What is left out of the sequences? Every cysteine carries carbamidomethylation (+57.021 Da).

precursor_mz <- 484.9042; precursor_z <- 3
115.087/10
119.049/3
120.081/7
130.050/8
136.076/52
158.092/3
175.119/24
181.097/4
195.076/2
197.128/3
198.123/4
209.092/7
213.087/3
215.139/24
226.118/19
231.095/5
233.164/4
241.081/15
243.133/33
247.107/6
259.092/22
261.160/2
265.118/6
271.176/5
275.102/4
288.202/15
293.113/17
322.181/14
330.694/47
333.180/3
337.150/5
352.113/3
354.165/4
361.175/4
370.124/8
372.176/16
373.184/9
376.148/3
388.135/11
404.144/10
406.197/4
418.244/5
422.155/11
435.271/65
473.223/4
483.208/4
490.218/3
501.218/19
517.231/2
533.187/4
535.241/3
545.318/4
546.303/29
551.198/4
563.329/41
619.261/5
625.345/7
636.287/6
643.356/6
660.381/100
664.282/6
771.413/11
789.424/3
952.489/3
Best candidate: LEEEYEPQFLR
Chance of being right: 99%
Molecular formula: C66H97N15O22 | Precursor error: -1.7 ppm | Cleavages seen: 9 of 10 | Protein's organism: Homo sapiens | Neutral mass: 1451.691 Da
Ions assigned: 660.381 is y5, 435.271 is y3, 136.076 is imm(Y), 330.694 is y5++, 563.329 is y4, 243.133 is b2, 546.303 is y4-NH3, 175.119 is y1, 215.139 is a2, 259.092 is internal EE, 226.118 is internal PQ, 501.218 is b4, 293.113 is internal EY, 372.176 is b3, 288.202 is y2, 241.081 is internal EE-H2O, 322.181 is y5-NH3++, 388.135 is internal EEE, 771.413 is y6-H2O, 422.155 is internal EEY, 404.144 is internal EEY-H2O, 373.184 is internal PQF, 370.124 is internal EEE-H2O, 120.081 is imm(F), 636.287 is a5, 643.356 is y5-NH3, 664.282 is b5, 265.118 is internal EY-CO, 271.176 is y2-NH3, 231.095 is internal EE-CO, 418.244 is y3-NH3, 233.164 is internal FL-CO, 198.123 is internal PQ-CO, 545.318 is y4-H2O, 551.198 is internal EEEY, 483.208 is b4-H2O, 473.223 is a4, 354.165 is b3-H2O, 275.102 is internal EY-H2O, 158.092 is y1-NH3, 789.424 is y6, 952.489 is y7, 261.160 is internal FL

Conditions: The sample was prepared from Homo sapiens. The peptide ions were fragmented by HCD.